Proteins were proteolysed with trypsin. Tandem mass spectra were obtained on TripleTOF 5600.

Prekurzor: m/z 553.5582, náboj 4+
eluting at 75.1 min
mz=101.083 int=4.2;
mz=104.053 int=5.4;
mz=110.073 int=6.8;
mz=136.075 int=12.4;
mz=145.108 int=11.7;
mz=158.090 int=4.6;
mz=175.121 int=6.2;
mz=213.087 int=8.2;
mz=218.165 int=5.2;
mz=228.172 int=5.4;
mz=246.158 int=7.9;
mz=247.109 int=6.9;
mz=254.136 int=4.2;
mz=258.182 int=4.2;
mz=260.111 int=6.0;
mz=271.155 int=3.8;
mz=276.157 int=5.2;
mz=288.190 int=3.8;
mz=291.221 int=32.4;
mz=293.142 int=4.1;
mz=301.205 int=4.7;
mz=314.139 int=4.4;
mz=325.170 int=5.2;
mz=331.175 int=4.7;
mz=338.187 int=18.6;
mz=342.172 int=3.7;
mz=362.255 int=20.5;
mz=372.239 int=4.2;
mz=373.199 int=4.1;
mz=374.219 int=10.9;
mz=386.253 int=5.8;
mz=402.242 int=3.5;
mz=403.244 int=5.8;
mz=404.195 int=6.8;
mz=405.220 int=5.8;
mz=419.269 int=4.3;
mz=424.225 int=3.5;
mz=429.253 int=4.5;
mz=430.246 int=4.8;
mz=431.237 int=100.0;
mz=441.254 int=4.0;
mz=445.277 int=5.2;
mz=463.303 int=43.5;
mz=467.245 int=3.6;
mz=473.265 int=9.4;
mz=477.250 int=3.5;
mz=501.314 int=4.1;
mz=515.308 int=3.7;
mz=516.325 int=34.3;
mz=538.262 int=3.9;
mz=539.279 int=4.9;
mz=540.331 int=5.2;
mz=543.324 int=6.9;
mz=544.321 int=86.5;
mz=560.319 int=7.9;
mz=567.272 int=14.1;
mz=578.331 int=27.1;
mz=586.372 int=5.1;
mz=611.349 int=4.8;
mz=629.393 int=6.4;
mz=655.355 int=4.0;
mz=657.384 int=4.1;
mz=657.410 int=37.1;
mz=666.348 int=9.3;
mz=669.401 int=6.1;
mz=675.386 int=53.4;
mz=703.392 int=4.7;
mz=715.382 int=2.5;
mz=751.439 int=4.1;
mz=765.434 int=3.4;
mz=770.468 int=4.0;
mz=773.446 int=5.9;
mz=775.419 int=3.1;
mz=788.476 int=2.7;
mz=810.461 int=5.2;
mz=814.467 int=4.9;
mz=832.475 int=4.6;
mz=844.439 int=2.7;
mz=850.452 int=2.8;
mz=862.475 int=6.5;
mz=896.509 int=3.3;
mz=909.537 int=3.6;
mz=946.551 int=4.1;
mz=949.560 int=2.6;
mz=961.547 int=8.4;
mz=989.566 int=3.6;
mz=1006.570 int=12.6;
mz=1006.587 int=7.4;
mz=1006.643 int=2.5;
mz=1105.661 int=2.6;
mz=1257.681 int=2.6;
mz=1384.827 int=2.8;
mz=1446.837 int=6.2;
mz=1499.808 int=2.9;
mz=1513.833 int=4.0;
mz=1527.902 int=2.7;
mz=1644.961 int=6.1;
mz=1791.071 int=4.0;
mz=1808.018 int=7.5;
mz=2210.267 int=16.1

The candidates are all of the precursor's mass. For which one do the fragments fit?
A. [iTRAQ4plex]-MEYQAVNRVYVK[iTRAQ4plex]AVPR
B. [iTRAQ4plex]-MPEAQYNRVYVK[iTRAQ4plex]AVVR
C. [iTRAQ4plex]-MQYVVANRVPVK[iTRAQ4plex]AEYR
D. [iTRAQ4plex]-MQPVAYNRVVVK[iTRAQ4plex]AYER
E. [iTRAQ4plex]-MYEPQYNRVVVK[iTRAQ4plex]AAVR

Answer: C, [iTRAQ4plex]-MQYVVANRVPVK[iTRAQ4plex]AEYR. b and y ion matches: 1 for A, 2 for B, 13 for C, 5 for D and 2 for E.

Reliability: 0.99
Ion assignments: {"M immonium": 104.053, "Y immonium": 136.075, "whole tag": 145.108, "y1-NH3": 158.090, "y1": 175.121, "y2": 338.187, "y4": 538.262, "a3": 539.279, "y8-H2O++": 544.321, "b3": 567.272, "b4": 666.348, "y12++": 773.446, "y5": 810.461, "y13-NH3++": 814.467, "int PVK[iTRAQ4plex]AEY": 832.475, "y6": 909.537, "y7-NH3": 989.566, "y7": 1006.587, "y8": 1105.661, "y11": 1446.837, "y12-H2O": 1527.902, "y13": 1644.961, "y14": 1808.018}